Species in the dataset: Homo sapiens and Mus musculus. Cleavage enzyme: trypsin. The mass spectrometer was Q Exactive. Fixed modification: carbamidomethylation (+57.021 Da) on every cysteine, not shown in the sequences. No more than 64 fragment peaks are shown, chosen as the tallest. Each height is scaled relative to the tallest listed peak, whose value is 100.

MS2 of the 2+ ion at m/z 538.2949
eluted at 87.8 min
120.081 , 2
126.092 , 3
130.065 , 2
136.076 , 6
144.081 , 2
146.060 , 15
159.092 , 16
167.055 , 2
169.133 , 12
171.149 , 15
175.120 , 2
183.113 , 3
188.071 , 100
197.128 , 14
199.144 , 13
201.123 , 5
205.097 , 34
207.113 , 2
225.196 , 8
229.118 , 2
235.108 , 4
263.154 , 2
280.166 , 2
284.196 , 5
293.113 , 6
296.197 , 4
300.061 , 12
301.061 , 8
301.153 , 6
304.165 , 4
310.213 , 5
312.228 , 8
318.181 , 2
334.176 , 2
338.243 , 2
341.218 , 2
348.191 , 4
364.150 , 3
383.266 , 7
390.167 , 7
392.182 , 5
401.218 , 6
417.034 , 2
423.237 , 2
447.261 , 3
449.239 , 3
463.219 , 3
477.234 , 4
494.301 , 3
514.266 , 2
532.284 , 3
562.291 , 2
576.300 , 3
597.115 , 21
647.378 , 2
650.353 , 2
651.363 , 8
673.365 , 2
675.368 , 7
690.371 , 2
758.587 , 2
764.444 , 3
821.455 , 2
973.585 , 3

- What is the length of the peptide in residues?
  The peptide is 9 residues long.

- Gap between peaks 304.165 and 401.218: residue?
  Gap: 97.053 | Match: proline (P) | Residue mass: 97.053

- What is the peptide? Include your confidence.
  {"VVLAYEPVW": "99%"}

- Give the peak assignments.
  y1 at 205.097 | W immonium at 159.092 | a2 at 171.149 | b2 at 199.144 | b3 at 312.228 | b4 at 383.266 | int(YEP) at 390.167 | b6 at 675.368 | Y immonium at 136.076 | y3 at 401.218 | int(VLA) at 284.196 | int(LAY) at 348.191 | y2 at 304.165 | int(LAYE) at 477.234 | int(VLAY) at 447.261 | int(AYE) at 364.150 | a6 at 647.378

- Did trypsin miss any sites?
  The peptide contains none.

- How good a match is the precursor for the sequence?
  The deviation from the calculated m/z of 538.2948 is +0.2 ppm.

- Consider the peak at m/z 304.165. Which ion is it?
  For m/z 304.165, the assignment is y2: the last 2 residues (VW), charge 1+.